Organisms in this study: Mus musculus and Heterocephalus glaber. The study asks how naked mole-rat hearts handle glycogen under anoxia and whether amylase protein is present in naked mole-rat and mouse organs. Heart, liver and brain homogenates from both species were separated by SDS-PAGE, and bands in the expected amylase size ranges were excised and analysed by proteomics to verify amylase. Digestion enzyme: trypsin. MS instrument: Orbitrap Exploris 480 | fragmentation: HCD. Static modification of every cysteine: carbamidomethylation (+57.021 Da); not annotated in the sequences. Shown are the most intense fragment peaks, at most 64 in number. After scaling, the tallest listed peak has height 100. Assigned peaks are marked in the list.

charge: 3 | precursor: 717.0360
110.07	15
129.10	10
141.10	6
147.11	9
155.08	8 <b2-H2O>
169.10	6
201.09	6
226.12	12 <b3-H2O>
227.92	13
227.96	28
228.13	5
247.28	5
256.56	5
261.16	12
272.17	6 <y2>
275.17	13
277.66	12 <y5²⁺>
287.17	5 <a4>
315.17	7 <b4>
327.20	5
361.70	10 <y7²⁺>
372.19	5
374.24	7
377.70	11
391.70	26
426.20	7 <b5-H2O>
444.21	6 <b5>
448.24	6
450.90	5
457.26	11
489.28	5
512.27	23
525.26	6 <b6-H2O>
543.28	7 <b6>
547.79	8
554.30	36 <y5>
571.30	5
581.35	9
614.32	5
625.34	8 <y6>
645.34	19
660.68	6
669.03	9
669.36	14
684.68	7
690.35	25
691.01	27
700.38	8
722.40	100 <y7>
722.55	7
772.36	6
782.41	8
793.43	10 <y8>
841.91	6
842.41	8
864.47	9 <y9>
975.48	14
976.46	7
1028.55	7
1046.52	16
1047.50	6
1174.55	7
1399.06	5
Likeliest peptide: ATAAEVLKDQEEAAPAPGQPR, probability 0.90
Chemical formula: C91H149N27O33; Mass error: +2.4 ppm; Share of listed intensity explained: 34%; Backbone bonds with an ion: 9 of 20; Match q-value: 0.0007